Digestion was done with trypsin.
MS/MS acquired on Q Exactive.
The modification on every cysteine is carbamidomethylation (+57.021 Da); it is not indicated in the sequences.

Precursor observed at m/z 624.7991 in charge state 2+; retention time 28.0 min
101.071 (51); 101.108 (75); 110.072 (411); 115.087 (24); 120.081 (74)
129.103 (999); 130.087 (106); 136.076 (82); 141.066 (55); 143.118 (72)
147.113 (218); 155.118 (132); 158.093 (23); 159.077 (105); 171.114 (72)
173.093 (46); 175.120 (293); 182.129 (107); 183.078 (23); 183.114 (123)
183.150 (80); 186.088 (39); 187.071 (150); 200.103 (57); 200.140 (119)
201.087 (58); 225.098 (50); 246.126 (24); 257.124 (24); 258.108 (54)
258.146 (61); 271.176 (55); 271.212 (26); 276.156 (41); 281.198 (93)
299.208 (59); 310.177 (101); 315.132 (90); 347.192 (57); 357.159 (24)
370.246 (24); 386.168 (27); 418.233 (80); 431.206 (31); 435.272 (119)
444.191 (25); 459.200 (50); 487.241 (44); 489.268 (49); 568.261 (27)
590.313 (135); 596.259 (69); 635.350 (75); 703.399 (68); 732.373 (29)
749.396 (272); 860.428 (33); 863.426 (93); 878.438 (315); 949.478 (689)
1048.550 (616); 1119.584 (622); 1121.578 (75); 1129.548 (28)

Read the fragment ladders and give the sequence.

The precursor appears at m/z 624.7991 with charge 2+; its neutral mass is 1247.584 Da.

y series, reading in from the C-terminus, initial value water plus a proton (19.018):
y1 147.113: +128.095 = K
y2 276.156: +129.043 = E
y3 347.192: +71.036 = A
y4 418.233: +71.041 = A
y5 489.268: +71.035 = A
y6 590.313: +101.045 = T
y7 703.399: +113.086 = L/I
y8 863.426: +160.027 = C(+57.02)
The gap from the last y ion to the whole peptide (MH+) is 385.16, which corresponds to a gap, not read here

Series: b; read from: N-terminus; start: a proton (1.007):
b 187.071: +186.064 = a gap that fits W, or A + D, or E + G (order open)
b 258.108: +71.037 = A
b 386.168: +128.060 = Q

So far the sequence reads [186.064 Da]AQCLTAAAEK, with masses in place of the unread parts. Each L may be isoleucine.

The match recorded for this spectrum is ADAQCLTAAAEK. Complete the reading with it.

186.064: AD, 186.064 by calculation
Peptide mass: 1247.582 Da (calculated).

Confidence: 99%
Explained peaks: {"101.071": "immonium Q", "101.108": "immonium K", "129.103": "y1-H2O", "130.087": "y1-NH3", "147.113": "y1", "159.077": "a2", "187.071": "b2", "258.108": "b3", "258.146": "y2-H2O", "276.156": "y2", "347.192": "y3", "386.168": "b4", "418.233": "y4", "487.241": "y9-H2O++", "489.268": "y5", "590.313": "y6", "703.399": "y7", "863.426": "y8"}
Probable co-eluting peptide: KAVAENAEFIR (2+), giving y1 175.120, b2 200.140, b3 299.208, b4 370.246, y3 435.272, y5 635.350, y6 749.396, y7 878.438, y8 949.478, y9 1048.550, y10 1119.584